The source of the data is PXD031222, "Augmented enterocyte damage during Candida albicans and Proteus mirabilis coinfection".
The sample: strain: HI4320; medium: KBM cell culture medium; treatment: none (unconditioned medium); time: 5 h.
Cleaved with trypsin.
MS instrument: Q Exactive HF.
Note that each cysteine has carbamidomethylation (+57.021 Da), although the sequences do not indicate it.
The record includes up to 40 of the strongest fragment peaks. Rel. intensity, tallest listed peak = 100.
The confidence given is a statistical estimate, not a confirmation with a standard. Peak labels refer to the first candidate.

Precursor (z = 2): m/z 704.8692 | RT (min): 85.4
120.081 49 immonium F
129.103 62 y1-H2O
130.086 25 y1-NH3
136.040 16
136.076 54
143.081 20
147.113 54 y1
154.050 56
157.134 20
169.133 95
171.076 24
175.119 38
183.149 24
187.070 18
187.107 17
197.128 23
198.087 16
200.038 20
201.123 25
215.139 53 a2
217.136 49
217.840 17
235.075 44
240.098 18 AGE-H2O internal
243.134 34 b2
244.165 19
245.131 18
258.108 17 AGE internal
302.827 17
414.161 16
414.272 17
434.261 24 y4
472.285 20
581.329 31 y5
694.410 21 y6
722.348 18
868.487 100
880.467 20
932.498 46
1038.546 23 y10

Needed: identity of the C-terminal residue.
Lysine (K).

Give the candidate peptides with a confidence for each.
IEQSAGELFSSIK (99%)

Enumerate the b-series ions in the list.
b2.

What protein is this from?
Acetyltransferase (PMI1797, B4EZG4, Proteus mirabilis), residues 29 to 41.